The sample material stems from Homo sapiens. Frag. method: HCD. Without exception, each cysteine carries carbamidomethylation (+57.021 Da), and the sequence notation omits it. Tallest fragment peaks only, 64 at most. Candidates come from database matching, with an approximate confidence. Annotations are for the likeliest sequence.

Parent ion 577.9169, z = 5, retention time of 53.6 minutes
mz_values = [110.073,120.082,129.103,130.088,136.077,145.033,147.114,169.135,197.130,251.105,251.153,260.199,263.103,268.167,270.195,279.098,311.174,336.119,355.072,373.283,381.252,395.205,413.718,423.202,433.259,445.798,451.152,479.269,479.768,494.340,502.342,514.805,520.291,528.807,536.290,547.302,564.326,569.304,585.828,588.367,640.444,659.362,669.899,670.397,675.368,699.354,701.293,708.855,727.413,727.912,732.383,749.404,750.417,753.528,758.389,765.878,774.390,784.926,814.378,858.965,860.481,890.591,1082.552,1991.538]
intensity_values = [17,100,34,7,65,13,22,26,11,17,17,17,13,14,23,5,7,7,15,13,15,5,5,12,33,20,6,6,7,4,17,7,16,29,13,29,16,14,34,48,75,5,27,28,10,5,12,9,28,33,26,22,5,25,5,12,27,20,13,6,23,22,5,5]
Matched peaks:
| m/z | ion |
|---|---|
| 147.11 | y1 |
| 260.20 | y2 |
| 373.28 | y3 |
| 640.44 | y6 |
| 753.53 | y7 |
| 890.59 | y8 |
| 445.80 | y8++ |
| 502.34 | y9++ |
| 588.37 | y11++ |
| 669.90 | y12++ |
| 727.41 | y13++ |
| 784.93 | y14++ |
| 270.20 | b2 |
| 433.26 | b3 |
| 547.30 | b4 |
| 675.37 | b5 |
| 732.38 | b6 |
| 860.48 | b7 |
| 479.27 | b8++ |
| 528.81 | b9++ |
| 585.83 | b10++ |
| 659.36 | b11++ |
| 774.39 | b13++ |
| 129.10 | y1-H2O |
| 130.09 | y1-NH3 |
| 520.29 | b9-NH3++ |
| 765.88 | b13-NH3++ |
| 169.14 | int(PV-CO) |
| 197.13 | int(PV) |
| 251.11 | int(DY-CO) |
| 251.15 | int(IH) |
| 263.10 | int(FD) |
| 268.17 | int(PAV) |
| 279.10 | int(DY) |
| 311.17 | int(PVN) |
| 336.12 | int(DYG) |
| 381.25 | int(IPAV) |
| 423.20 | int(GDIH) |
| 451.15 | int(DDYG) |
| 494.34 | int(PAVIL) |
| 110.07 | imm H |
| 120.08 | imm F |
| 136.08 | imm Y |
| 479.77 | b8++ iso1 |
| 670.40 | y12++ iso1 |
| 727.91 | y13++ iso1 |
Sequence: RLYNQGKPVNFDDYGDIHIPAVILK (0.99)
Modified residues: none
Mass error: +8.5 ppm
Explained intensity: 86%
Protein: Rho GTPase-activating protein 8 (ARHGAP8, P85298)
Order not shown by the fragments: R1-L2, G15-D16, P20-V22